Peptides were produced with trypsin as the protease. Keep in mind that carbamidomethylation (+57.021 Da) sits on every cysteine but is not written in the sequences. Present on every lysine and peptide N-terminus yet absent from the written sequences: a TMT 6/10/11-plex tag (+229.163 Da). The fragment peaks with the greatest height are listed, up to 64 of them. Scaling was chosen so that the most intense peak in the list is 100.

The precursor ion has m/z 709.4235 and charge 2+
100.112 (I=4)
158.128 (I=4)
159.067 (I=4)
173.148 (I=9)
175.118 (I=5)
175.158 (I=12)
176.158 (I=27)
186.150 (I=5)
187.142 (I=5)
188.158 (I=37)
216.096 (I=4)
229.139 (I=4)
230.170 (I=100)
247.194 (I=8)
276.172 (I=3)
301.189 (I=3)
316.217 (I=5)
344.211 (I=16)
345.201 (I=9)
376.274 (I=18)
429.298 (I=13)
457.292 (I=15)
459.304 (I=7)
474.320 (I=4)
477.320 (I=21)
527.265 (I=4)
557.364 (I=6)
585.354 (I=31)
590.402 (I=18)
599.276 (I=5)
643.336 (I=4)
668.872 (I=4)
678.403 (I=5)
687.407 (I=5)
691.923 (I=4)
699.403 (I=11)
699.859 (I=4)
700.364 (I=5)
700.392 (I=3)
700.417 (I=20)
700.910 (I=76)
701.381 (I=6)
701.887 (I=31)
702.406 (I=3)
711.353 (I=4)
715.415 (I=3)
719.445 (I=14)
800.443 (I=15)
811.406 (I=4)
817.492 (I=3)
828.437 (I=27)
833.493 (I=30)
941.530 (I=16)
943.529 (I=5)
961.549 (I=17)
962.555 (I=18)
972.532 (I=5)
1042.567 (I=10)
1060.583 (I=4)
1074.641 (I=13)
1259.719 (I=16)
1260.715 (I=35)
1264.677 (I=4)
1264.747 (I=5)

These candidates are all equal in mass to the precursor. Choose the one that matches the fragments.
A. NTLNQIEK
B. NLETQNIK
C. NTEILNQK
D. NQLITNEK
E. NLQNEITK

Choice E, NLQNEITK.

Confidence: almost certain, 99%
Assigned peaks: [(230.170, "cleaved tag"), (316.217, "a1"), (344.211, "b1"), (376.274, "y1"), (429.298, "a2"), (457.292, "b2"), (477.320, "y2"), (557.364, "a3"), (585.354, "b3"), (590.402, "y3"), (699.403, "b4"), (700.417, "parent-H2O++"), (700.910, "parent-NH3++"), (719.445, "y4"), (800.443, "a5"), (811.406, "b5-NH3"), (828.437, "b5"), (833.493, "y5"), (941.530, "b6"), (943.529, "y6-H2O"), (961.549, "y6"), (962.555, "y6 isotope"), (1042.567, "b7"), (1074.641, "y7")]